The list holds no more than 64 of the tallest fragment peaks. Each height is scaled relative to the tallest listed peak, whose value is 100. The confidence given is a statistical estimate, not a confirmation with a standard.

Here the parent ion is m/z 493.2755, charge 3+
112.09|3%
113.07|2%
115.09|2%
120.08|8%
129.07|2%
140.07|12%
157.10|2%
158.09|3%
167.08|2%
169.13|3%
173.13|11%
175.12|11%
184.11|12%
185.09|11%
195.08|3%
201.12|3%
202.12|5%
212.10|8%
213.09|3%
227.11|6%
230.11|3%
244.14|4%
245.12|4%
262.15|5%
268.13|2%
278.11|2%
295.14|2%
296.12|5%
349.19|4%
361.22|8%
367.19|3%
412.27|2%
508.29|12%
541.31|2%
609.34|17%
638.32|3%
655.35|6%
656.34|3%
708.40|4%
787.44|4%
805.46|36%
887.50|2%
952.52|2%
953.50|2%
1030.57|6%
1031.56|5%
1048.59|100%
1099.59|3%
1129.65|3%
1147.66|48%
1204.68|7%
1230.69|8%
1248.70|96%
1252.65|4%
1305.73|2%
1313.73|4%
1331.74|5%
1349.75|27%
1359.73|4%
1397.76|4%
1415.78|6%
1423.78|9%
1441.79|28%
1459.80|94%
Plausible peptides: not identified
Precursor neutral mass: 1476.805 Da

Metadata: Source species: Homo sapiens. Experimental condition: strain: HEK293T; material: cell lysate pulldown; extract: neutravidin affinity pulldown. The sample was digested using trypsin. MS/MS acquired on Orbitrap Exploris 480. The software merged each recognised isotope cluster into one peak at charge 1.